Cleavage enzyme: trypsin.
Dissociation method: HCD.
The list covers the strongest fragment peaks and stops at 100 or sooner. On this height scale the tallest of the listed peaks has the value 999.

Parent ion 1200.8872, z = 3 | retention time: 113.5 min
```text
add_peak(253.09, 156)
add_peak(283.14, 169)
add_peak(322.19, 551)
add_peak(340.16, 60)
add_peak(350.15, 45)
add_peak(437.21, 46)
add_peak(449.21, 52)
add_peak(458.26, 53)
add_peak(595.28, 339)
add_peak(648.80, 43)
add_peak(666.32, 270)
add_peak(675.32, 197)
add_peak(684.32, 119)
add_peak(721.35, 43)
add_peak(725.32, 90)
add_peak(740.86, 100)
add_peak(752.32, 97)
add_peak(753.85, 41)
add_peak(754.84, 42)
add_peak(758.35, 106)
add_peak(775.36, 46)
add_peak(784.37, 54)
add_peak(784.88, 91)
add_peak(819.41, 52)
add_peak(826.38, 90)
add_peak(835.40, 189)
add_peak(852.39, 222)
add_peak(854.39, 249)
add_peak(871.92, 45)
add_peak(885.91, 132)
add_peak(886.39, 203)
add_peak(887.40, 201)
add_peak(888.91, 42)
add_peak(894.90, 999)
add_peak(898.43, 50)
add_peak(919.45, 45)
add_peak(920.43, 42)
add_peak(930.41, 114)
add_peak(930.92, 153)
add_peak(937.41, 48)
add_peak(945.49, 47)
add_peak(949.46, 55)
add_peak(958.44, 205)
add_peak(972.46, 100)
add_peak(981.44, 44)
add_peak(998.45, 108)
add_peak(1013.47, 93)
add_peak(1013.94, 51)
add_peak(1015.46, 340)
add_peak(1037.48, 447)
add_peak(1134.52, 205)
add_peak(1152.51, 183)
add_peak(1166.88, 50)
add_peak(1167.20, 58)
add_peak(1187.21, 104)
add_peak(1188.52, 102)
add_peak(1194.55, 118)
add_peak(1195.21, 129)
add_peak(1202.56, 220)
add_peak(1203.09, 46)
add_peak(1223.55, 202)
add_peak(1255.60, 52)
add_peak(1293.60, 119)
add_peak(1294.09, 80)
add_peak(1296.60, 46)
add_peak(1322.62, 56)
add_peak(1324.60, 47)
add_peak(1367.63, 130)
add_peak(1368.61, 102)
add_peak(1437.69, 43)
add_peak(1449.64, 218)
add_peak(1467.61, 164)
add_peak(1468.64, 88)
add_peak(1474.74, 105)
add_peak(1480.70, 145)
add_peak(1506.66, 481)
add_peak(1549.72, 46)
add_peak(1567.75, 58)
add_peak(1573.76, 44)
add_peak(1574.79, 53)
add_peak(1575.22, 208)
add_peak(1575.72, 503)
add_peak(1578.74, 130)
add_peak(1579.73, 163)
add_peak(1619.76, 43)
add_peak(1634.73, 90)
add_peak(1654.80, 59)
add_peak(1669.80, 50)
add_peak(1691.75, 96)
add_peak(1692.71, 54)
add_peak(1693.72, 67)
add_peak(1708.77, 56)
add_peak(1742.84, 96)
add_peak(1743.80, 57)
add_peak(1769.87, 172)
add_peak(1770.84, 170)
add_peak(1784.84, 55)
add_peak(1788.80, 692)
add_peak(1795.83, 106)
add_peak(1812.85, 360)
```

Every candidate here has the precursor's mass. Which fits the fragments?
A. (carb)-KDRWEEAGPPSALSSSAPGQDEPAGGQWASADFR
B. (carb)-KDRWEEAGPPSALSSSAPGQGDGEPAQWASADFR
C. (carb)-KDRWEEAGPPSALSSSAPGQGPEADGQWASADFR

C

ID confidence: 0.98
Peak identities:
| m/z | ion |
|---|---|
| 894.90 | y17 2+ |
| 1788.80 | y17 |
| 322.19 | y2 |
| 1506.66 | y14 |
| 1037.48 | y9 |
| 1812.85 | b17 |
| 1015.46 | b8 |
| 595.28 | y5 |
| 666.32 | y6 |
| 852.39 | y7 |
| 1449.64 | y13 |
| 958.44 | b7 |
| 886.39 | y17-NH3 2+ |
| 1223.55 | y11 |
| 887.40 | b6 |
| 675.32 | b12-H2O 2+ |
| 1152.51 | y10 |
| 283.14 | int PGQ |
| 1579.73 | y31 2+ |
| 930.92 | y18 2+ iso1 |
| 1480.70 | b13 |
| 885.91 | y17-H2O 2+ |
| 1367.63 | b12 |
| 1195.21 | prec-NH3 3+ |
| 684.32 | b12 2+ |
| 1293.60 | y26 2+ |
| 930.41 | y18 2+ |
| 758.35 | b5 |
| 1795.83 | b17-NH3 |
| 740.86 | b13 2+ |
| 1691.75 | y16 |
| 1634.73 | y15 |
| 725.32 | y13 2+ |
| 340.16 | int PGQG |
| 1654.80 | b15 |
| 1567.75 | b14 |
| 784.37 | b14 2+ |
| 898.43 | b17-NH3 2+ |
| 775.36 | b14-H2O 2+ |
| 1296.60 | b11 |
| 1549.72 | b14-H2O |
| 437.21 | y3 |
| 648.80 | b11 2+ |